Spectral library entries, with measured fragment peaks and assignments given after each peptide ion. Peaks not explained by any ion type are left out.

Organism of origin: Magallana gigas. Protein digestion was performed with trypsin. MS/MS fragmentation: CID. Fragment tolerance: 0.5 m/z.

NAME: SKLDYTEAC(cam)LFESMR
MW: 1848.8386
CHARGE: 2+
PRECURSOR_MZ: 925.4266
1) 393.3(249) "y3+"
2) 444.4(255) "b4+"
3) 607.4(269) "b5+"
4) 669.4(419) "y5+"
5) 708.4(288) "b6+"
6) 782.5(364) "y6+"
7) 942.5(648) "y7+"
8) 943.4(248) "y7+ iso1"
9) 1013.5(839) "y8+"
10) 1014.5(318) "y8+ iso1"
11) 1142.6(778) "y9+"
12) 1143.5(361) "y9+ iso1"
13) 1163.6(252) "b10-H2O+"
14) 1181.6(326) "b10+"
15) 1243.5(999) "y10+"
16) 1244.6(512) "y10+ iso1"
17) 1406.6(531) "y11+"
18) 1407.6(441) "y11+ iso1"
19) 1521.7(514) "y12+"
20) 1522.6(370) "y12+ iso1"
21) 1634.8(480) "y13+"
22) 1635.8(439) "y13+ iso1"
Conf.: 0.99

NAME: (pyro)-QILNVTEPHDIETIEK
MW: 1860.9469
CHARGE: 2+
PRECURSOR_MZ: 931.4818
1) 452.3(91) "b4+"
2) 490.3(70) "y4+"
3) 523.4(68) "a5+"
4) 541.3(49) "y9++"
5) 551.3(410) "b5+"
6) 552.3(92) "b5+ iso1"
7) 619.4(66) "y5+"
8) 634.4(109) "b6-H2O+"
9) 652.4(115) "b6+"
10) 732.6(68) "y6+"
11) 763.2(171) "y13++"
12) 819.6(98) "y14++"
13) 847.5(105) "y7+"
14) 922.8(149) "p-H2O++"
15) 984.5(58) "y8+"
16) 1081.6(999) "y9+"
17) 1082.6(480) "y9+ iso1"
18) 1130.6(96) "b10+"
19) 1210.6(168) "y10+"
20) 1211.6(119) "y10+ iso1"
21) 1243.7(52) "b11+"
22) 1311.6(394) "y11+"
23) 1312.6(165) "y11+ iso1"
24) 1372.6(82) "b12+"
25) 1373.7(56) "b12+ iso1"
26) 1410.7(50) "y12+"
Conf.: 0.99

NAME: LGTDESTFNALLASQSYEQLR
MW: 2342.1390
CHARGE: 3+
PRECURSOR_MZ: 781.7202
1) 288.3(56) "y2+"
2) 416.4(121) "y3+"
3) 516.3(44) "b5+"
4) 518.8(73) "b10++"
5) 545.3(260) "y4+"
6) 575.5(125) "b11++"
7) 603.4(80) "b6+"
8) 623.1(91) "b12-H2O++"
9) 632.1(378) "b12++"
10) 667.6(317) "b13++"
11) 704.5(44) "b7+"
12) 708.4(306) "y5+"
13) 709.4(93) "y5+ iso1"
14) 711.2(103) "b14++"
15) 747.2(102) "y13++"
16) 766.1(80) "b15-H2O++"
17) 795.4(352) "y6+"
18) 796.4(189) "y6+ iso1"
19) 809.5(119) "b16-H2O++"
20) 818.7(360) "b16++"
21) 923.5(104) "y7+"
22) 924.6(70) "y7+ iso1"
23) 993.5(95) "y8-NH3+"
24) 1010.5(184) "y8+"
25) 1011.5(101) "y8+ iso1"
26) 1028.7(218) "b19++"
27) 1036.5(111) "b10+ or y18++"
28) 1063.5(67) "y9-H2O+"
29) 1081.6(82) "y9+"
30) 1082.6(66) "y9+ iso1"
31) 1085.3(999) "b20++"
32) 1149.5(201) "b11+"
33) 1150.6(168) "b11+ iso1"
34) 1262.7(123) "b12+"
35) 1263.7(81) "b12+ iso1"
36) 1333.8(120) "b13+"
37) 1334.8(81) "b13+ iso1"
Conf.: 0.99

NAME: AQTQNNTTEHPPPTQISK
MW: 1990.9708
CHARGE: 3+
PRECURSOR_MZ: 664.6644
1) 434.5(80) "y8++"
2) 502.9(27) "y9++"
3) 554.4(38) "b10-H2O++"
4) 592.6(300) "y16-H2O+++"
5) 598.5(153) "y16+++"
6) 655.5(82) "y6-H2O+"
7) 725.6(45) "y13++"
8) 782.6(148) "y14++"
9) 846.7(365) "y15++"
10) 867.5(56) "y8+"
11) 868.5(26) "y8+ iso1"
12) 888.2(144) "y16-H2O++"
13) 897.2(999) "y16++"
14) 914.5(79) "b17-H2O++"
Conf.: 0.99

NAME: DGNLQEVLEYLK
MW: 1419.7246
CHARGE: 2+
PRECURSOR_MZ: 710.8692
1) 260.2(144) "y2+"
2) 269.2(63) "b3-H2O+"
3) 287.2(264) "b3+"
4) 372.3(145) "a4+"
5) 382.3(35) "b4-H2O+"
6) 400.3(205) "b4+"
7) 401.3(50) "b4+ iso1"
8) 423.4(419) "y3+"
9) 424.4(56) "y3+ iso1"
10) 510.3(48) "b5-H2O+"
11) 511.3(237) "b5-NH3+"
12) 512.2(62) "b5-NH3+ iso1"
13) 528.3(120) "b5+"
14) 529.3(42) "b5+ iso1"
15) 534.3(43) "y4-H2O+"
16) 552.3(652) "y4+"
17) 553.4(155) "y4+ iso1"
18) 639.3(70) "b6-H2O+"
19) 640.3(138) "b6-NH3+"
20) 641.3(44) "b6-NH3+ iso1"
21) 647.4(40) "y5-H2O+"
22) 657.4(104) "b6+"
23) 658.4(54) "b6+ iso1"
24) 665.4(654) "y5+"
25) 666.4(166) "y5+ iso1"
26) 702.2(672) "p-H2O++"
27) 738.4(143) "b7-H2O+"
28) 739.4(247) "b7-NH3+"
29) 740.4(64) "b7-NH3+ iso1"
30) 756.3(162) "b7+"
31) 757.4(42) "b7+ iso1"
32) 764.5(444) "y6+"
33) 765.5(156) "y6+ iso1"
34) 852.5(256) "b8-NH3+"
35) 853.5(86) "b8-NH3+ iso1"
36) 869.5(201) "b8+"
37) 870.5(96) "b8+ iso1"
38) 875.5(46) "y7-H2O+"
39) 893.5(936) "y7+"
40) 894.5(371) "y7+ iso1"
41) 981.5(155) "b9-NH3+"
42) 982.5(48) "b9-NH3+ iso1"
43) 998.5(214) "b9+"
44) 999.5(88) "b9+ iso1"
45) 1021.5(999) "y8+"
46) 1022.5(429) "y8+ iso1"
47) 1134.6(182) "y9+"
48) 1135.6(111) "y9+ iso1"
49) 1143.6(39) "b10-H2O+"
50) 1144.5(72) "b10-NH3+"
51) 1257.6(108) "b11-NH3+"
52) 1258.7(61) "b11-NH3+ iso1"
53) 1274.6(197) "b11+"
54) 1275.7(116) "b11+ iso1"
Conf.: 0.99

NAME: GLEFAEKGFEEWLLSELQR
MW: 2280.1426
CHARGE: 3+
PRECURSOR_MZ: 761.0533
1) 303.3(133) "y2+"
2) 416.3(163) "y3+"
3) 545.3(257) "y4+"
4) 546.3(61) "y4+ iso1"
5) 614.4(91) "y5-H2O+"
6) 632.4(729) "y5+"
7) 633.4(148) "y5+ iso1"
8) 647.5(92) "b6+"
9) 703.6(86) "b12-H2O++"
10) 712.5(430) "b12++"
11) 727.5(90) "y6-H2O+"
12) 745.5(675) "y6+"
13) 746.5(311) "y6+ iso1"
14) 768.9(147) "b13++"
15) 815.5(90) "b8-NH3+"
16) 816.6(118) "b14-H2O++"
17) 825.7(850) "b14++"
18) 858.5(192) "y7+"
19) 859.7(126) "y7+ iso1"
20) 869.1(431) "b15++"
21) 933.7(278) "b16++"
22) 990.2(780) "b17++"
23) 1054.3(999) "b18++"
24) 1237.6(67) "b11+"
25) 1238.7(60) "b11+ iso1"
26) 1423.7(48) "b12+"
Conf.: 0.99